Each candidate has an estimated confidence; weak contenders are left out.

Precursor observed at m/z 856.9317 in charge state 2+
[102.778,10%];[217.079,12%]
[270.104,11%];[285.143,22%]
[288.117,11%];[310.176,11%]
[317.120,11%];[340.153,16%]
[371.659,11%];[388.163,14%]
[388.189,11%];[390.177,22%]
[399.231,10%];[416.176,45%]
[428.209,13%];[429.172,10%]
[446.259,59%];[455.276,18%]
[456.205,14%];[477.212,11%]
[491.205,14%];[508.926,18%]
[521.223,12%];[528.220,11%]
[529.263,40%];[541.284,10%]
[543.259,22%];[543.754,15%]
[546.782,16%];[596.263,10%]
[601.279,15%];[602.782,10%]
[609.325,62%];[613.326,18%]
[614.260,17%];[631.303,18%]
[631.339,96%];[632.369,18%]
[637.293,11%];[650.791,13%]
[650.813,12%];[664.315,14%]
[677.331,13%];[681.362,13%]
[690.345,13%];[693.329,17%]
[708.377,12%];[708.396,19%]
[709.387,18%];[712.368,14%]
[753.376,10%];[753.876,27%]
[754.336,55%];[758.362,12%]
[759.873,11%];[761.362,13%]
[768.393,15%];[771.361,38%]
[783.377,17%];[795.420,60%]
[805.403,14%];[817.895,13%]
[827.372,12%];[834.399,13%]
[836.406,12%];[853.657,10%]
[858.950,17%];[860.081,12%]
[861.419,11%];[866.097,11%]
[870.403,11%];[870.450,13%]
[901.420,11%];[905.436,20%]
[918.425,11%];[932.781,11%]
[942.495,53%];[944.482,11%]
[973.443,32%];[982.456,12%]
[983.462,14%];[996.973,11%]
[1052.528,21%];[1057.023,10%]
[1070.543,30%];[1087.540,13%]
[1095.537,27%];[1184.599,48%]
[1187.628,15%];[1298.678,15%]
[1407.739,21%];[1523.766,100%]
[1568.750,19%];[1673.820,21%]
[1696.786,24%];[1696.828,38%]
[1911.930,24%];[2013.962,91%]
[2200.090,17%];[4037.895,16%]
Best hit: DTAQLNQFSVYGLEK
Probability: 99%
Elemental formula: C76H117N19O26 | Calculated mass: 1711.8417 Da | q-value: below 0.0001 | Protein: Phospholipid:diacylglycerol acyltransferase (plh1, O94680) | Protein positions: 350-364 | Protein's organism: Schizosaccharomyces pombe | Neutral mass: 1711.849 Da | Residues whose order the peaks leave open: D1-T2, G12-K15
Fragment ions: y4+ (446.26), y5+ (609.33), y6+ (708.40), y7+ (795.42), y8+ (942.50), y9+ (1070.54), y10+ (1184.60), b2+ (217.08), b3+ (288.12), b4+ (416.18), b5+ (529.26), b7+ (771.36), b8+ (918.43), y9-H2O+ (1052.53), y12-H2O+ (1407.74), b3-H2O+ (270.10), b7-NH3+ (754.34), b8-NH3+ (901.42), NQF internal (390.18)

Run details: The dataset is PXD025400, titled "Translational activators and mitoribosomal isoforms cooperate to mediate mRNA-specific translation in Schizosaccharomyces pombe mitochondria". Sampled organism(s): Schizosaccharomyces pombe 927. Sample details: material: mitochondria; extract: anti-cMyc immunoprecipitate. Proteolysis: trypsin. What were the spectra measured on? timsTOF Pro.